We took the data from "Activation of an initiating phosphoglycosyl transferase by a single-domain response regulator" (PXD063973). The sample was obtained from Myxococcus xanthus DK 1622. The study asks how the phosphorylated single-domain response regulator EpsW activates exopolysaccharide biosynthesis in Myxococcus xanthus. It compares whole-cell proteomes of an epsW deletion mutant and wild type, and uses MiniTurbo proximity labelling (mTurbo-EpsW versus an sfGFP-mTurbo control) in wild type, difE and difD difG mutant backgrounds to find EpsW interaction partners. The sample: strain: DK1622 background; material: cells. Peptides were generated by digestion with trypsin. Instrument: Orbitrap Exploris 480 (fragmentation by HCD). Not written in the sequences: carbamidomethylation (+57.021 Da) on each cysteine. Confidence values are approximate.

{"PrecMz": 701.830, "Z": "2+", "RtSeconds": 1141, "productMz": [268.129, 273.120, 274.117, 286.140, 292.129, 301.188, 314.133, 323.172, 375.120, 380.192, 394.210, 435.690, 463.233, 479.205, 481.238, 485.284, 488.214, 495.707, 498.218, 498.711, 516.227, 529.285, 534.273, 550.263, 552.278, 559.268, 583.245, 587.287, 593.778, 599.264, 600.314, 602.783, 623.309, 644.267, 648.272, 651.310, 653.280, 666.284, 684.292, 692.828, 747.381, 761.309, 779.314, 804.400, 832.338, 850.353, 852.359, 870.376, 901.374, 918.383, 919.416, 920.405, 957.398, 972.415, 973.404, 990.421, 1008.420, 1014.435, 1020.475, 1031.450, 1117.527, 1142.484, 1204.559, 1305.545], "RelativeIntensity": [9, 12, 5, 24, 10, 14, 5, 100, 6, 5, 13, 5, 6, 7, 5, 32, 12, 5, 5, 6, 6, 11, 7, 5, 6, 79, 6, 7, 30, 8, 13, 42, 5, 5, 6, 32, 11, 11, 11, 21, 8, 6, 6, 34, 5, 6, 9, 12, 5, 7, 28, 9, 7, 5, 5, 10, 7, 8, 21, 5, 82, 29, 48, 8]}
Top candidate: TPSPTDGFDGGPVR
Match confidence: very strong
Modifications: none; Formula: C60H91N17O22; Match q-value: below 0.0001; From protein: Uncharacterized protein (MXAN_5626, Q1D0Q8); Location: 91-104; Order taken from the database: T5-D6, G10-R14
Matched peaks: b3-H2O+ = 268.13 | b3+ = 286.14 | int. PTD = 314.13 | y5+ = 485.28 | int. PSPTD = 498.22 | y11-H2O++ = 550.26 | y11++ = 559.27 | y12-H2O++ = 593.78 | b6+ = 599.26 | y6+ = 600.31 | y12++ = 602.78 | y13++ = 651.31 | prec-H2O++ = 692.83 | y7+ = 747.38 | y8+ = 804.40 | b9+ = 918.38 | b10-H2O+ = 957.40 | y10+ = 1020.48 | y11+ = 1117.53 | y12+ = 1204.56